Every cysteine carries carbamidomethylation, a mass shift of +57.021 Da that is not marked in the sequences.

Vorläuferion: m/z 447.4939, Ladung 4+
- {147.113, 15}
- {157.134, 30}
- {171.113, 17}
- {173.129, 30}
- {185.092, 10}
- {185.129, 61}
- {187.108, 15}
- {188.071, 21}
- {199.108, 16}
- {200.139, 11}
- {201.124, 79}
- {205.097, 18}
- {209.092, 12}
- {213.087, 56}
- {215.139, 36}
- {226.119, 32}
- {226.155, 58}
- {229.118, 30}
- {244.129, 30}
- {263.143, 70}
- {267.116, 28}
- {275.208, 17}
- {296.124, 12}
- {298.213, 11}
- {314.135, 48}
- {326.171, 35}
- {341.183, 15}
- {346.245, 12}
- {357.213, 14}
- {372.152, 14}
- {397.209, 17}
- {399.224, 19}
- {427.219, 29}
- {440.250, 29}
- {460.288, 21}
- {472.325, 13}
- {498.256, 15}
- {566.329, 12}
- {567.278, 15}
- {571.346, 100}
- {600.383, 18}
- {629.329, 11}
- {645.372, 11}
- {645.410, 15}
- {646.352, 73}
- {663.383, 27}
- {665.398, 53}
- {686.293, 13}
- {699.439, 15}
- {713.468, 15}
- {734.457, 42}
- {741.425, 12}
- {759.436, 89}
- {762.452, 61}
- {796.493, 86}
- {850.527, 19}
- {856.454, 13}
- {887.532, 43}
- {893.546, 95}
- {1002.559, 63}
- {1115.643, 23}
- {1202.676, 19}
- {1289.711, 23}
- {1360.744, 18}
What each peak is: 147.113 -> y1; 275.208 -> y2; 346.245 -> y3; 460.288 -> y4; 646.352 -> y6; 759.436 -> y7; 887.532 -> y8; 1002.559 -> y9; 1115.643 -> y10; 1202.676 -> y11; 1289.711 -> y12; 1360.744 -> y13; 199.108 -> b2; 314.135 -> b3; 427.219 -> b4; 498.256 -> b5; 629.329 -> y6-NH3; 741.425 -> y7-H2O; 296.124 -> b3-H2O; 567.278 -> b6-H2O; 171.113 -> a2; 399.224 -> a4; 326.171 -> PDL internal; 357.213 -> IDK internal; 372.152 -> GENA internal; 397.209 -> PDLA internal
Best hit: TPDLASSIDKLGENAKK
Confidence: secure
Alternatives: none close
Matched intensity: 35%
Bonds covered: 14 of 16
Source protein: Probable aconitate hydratase, mitochondrial (aco-2, P34455)
Protein positions: 351-367
Protein's organism: Caenorhabditis elegans
Peptide ends: one end was not made by the enzyme

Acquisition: The sample originates from Caenorhabditis elegans. Sample details: strain: syp-4::ha(ie29); gfp::cosa-1(meIs8); genotype: HA-tagged SYP-4, GFP-tagged COSA-1; material: meiotic nuclei from germline; time: young adult (48 hours after L1); medium: peptone-enriched nematode growth medium with E. coli OP50; treatment: bait: anti-HA antibody (SYP-4::HA); extract: anti-HA immunoprecipitation, in-gel digestion. Proteolysis was carried out with chymotrypsin.